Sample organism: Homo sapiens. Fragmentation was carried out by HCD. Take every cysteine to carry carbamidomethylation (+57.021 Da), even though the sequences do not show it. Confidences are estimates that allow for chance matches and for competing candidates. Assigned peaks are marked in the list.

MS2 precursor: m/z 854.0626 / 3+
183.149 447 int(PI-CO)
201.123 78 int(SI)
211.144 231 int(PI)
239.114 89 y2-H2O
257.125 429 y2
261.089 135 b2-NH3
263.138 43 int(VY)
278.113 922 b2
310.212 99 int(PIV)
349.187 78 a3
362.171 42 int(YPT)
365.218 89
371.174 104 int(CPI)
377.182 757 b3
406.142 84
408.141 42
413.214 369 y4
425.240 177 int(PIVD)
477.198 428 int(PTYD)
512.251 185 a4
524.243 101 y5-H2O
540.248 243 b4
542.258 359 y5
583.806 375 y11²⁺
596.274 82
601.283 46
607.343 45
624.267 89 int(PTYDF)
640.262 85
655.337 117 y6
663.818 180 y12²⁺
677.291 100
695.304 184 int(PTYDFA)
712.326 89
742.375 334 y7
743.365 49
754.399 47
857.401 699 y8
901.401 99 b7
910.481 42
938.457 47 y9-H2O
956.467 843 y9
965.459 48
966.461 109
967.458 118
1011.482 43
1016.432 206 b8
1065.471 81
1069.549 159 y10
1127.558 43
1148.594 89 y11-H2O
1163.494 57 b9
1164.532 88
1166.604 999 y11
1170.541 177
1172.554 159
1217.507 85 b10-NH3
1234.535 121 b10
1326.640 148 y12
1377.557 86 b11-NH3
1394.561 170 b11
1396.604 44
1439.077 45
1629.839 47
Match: YNVYPTYDFACPIVDSIEGVTH
P(correct): 99%
Next best: none close
Modified residues: only the fixed ones; Calculated mass: 2559.1628 Da; Error: +1.2 ppm; Source protein: Bifunctional glutamate/proline--tRNA ligase (EPRS1, P07814); Location: 371-392; Organism: Homo sapiens; Measured neutral mass: 2559.166 Da; Residues the ladder does not order: Y1-N2, P5-Y7, G19-V20, T21-H22